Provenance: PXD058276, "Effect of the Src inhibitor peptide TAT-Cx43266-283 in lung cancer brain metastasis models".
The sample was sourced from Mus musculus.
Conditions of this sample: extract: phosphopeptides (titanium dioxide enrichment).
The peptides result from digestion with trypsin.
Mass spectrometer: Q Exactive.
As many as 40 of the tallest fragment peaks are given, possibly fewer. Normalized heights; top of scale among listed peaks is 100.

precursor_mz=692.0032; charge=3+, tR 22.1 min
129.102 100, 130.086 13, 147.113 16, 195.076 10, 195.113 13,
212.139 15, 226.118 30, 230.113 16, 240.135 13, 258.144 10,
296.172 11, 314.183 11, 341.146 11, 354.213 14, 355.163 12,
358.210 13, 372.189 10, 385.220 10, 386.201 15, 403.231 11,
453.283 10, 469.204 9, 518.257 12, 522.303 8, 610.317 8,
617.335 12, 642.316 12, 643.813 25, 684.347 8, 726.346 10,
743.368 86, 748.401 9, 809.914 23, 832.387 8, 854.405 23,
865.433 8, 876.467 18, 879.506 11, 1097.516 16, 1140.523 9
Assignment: KTQPQKVS(+79.97)PEQPQDQQK 90%
Calculated mass: 2072.9892 Da; Mass error: -0.7 ppm; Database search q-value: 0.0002; Protein: Protein piccolo (Pclo, Q9QYX7); Protein's organism: Mus musculus; Measured neutral mass: 2072.988 Da; Residues whose order the peaks leave open: K1-Q3, P4-S8, P9-Q11, P12-Q13
Peak annotations: y1-H2O = 129.102; y1-NH3 = 130.086; y1 = 147.113; b2-H2O = 212.139; internal QP = 226.118; internal TQ = 230.113; y2-NH3 = 258.144; internal PQD = 341.146; internal PQK = 354.213; internal PEQ = 355.163; b3 = 358.210; y6++ = 372.189; y3-H2O = 385.220; y3-NH3 = 386.201; y3 = 403.231; internal PQKV = 453.283; internal QPQD = 469.204; y4 = 518.257; b11-H3PO4++ = 617.335; y6-NH3 = 726.346; y6 = 743.368; y14-H3PO4++ = 809.914; y7-NH3 = 854.405; b8-H3PO4 = 879.506; y9 = 1097.516